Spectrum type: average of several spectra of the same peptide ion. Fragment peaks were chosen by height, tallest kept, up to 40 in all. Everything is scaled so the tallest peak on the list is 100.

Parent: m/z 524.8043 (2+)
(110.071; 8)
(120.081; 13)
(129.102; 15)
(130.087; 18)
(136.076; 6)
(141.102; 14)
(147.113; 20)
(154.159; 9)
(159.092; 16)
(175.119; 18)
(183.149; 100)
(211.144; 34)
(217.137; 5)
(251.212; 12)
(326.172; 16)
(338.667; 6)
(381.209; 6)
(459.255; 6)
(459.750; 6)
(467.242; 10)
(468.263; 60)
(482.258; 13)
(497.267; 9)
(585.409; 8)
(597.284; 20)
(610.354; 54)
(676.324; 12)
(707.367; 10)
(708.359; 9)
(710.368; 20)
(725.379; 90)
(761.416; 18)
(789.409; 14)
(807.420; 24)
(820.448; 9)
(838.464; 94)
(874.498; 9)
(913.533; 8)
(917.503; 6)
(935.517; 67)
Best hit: LPIDLSQLK with a sodium ion in place of a proton (+21.982 Da) (unlocalised) - 99%
Peak identities:
* 129.10 = y1-18
* 130.09 = y1-17
* 147.11 = y1
* 183.15 = a2
* 211.14 = b2
* 459.26 = y8-18^2+
* 459.75 = y8-17^2+
* 468.26 = y8^2+
* 676.32 = internal-PID[Cation:Na]LSQ
* 707.37 = y6-18
* 708.36 = y6-17
* 725.38 = y6
* 761.42 = a7
* 789.41 = b7
* 820.45 = y7-18
* 838.46 = y7
* 917.50 = y8-18
* 935.52 = y8

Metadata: organism=Escherichia coli. How were the ions fragmented? By HCD.